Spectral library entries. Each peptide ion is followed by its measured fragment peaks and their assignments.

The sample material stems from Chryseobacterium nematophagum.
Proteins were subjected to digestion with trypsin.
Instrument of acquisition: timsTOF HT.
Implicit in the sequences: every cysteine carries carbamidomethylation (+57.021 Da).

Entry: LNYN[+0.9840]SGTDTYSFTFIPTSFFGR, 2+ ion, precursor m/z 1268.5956
    379.207 (I=0.02) <y3>
    526.276 (I=0.02) <y4>
    575.254 (I=0.01)
    752.323 (I=0.01)
    811.390 (I=0.03)
    811.413 (I=0.31) <y7>
    813.412 (I=0.01)
    924.488 (I=0.04) <y8>
    967.394 (I=0.02) <b9>
    1022.515 (I=0.01)
    1071.555 (I=0.03) <y9>
    1130.466 (I=0.01) <b10>
    1154.025 (I=0.02)
    1172.603 (I=0.02) <y10>
    1217.494 (I=0.01) <b11>
    1237.565 (I=0.01)
    1318.665 (I=0.01)
    1406.702 (I=0.01) <y12>
    1726.836 (I=0.02)
    2145.966 (I=0.03) <y19>
    2309.031 (I=0.02)
    2309.045 (I=0.02) <y20>
    2439.116 (I=0.01)
    2457.232 (I=0.01)
    2463.156 (I=0.01)
    2484.111 (I=0.01)
    2484.131 (I=0.01)
    2501.137 (I=0.03)
    2502.075 (I=0.01)
    2517.232 (I=0.01)
    2518.119 (I=0.03)
    2518.146 (I=0.07)
    2535.172 (I=1.00)
    2535.266 (I=0.09)
    2540.242 (I=0.07)
P(correct): 90%

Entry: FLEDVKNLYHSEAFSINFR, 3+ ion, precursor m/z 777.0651
    636.346 (I=0.02) <y5>
    783.416 (I=0.02) <y6>
    983.497 (I=0.02) <y8>
    1070.528 (I=0.04) <y9>
    1122.583 (I=0.01) <b9>
    1207.590 (I=0.04) <y10>
    1259.646 (I=0.03) <b10>
    1346.674 (I=0.01) <b11>
    1475.721 (I=0.02) <b12>
    1546.762 (I=0.02) <b13>
    1597.776 (I=0.01) <y13>
    1725.875 (I=0.03) <y14>
    1824.942 (I=0.02) <y15>
    1939.969 (I=0.04) <y16>
    2051.006 (I=0.02) <y17-18>
    2069.016 (I=0.12) <y17>
    2182.101 (I=0.04) <y18>
    2311.164 (I=0.07)
    2329.174 (I=1.00) <parent>
P(correct): 99%

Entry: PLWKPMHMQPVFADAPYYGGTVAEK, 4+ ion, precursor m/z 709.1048
    233.128 (I=0.07)
    261.129 (I=0.05)
    334.141 (I=0.07) <int(FAD)>
    347.195 (I=0.06) <y3>
    361.150 (I=0.05)
    379.158 (I=0.06)
    397.223 (I=0.09) <b3>
    446.258 (I=0.05) <y4>
    449.568 (I=0.06)
    456.228 (I=0.06) <int(MQPV)>
    504.243 (I=0.09)
    530.266 (I=0.25) <int(PVFAD)>
    542.762 (I=0.05) <y10^2>
    547.310 (I=0.06) <y5>
    575.308 (I=0.05)
    576.300 (I=0.05)
    583.316 (I=0.05)
    601.306 (I=0.07)
    604.330 (I=0.17) <y6>
    604.347 (I=0.05)
    610.831 (I=0.05)
    617.326 (I=0.05)
    623.817 (I=0.07) <b10^2>
    625.257 (I=0.06) <int(PMHMQ)>
    625.319 (I=0.06)
    641.316 (I=0.06)
    659.350 (I=0.07)
    661.351 (I=1.00) <y7>
    673.345 (I=0.22) <b11^2>
    753.349 (I=0.07)
    753.357 (I=0.05)
    761.356 (I=0.06)
    796.407 (I=0.04)
    821.377 (I=0.05)
    824.418 (I=0.58) <y8>
    825.406 (I=0.09)
    832.403 (I=0.06)
    839.918 (I=0.47) <b14^2>
    875.443 (I=0.24) <b15^2>
    916.538 (I=0.04)
    939.433 (I=0.08)
    987.482 (I=0.37) <y9>
    991.495 (I=0.09)
    1021.506 (I=0.08) <b8>
    1022.484 (I=0.05)
    1039.489 (I=0.06)
    1084.533 (I=0.65) <y10>
    1120.579 (I=0.09)
    1149.544 (I=0.05)
    1149.570 (I=0.63) <b9>
    1154.506 (I=0.08)
    1225.535 (I=0.04)
    1282.609 (I=0.05)
    1318.699 (I=0.15)
    1345.708 (I=0.30) <b11>
    1418.689 (I=0.06)
    1489.704 (I=0.07)
    1492.765 (I=0.38) <b12>
    1563.798 (I=0.17) <b13>
    1643.782 (I=0.05)
    1679.836 (I=0.34)
    1721.866 (I=0.12) <a15>
    1749.859 (I=0.52) <b15>
    1982.998 (I=0.05)
P(correct): 99%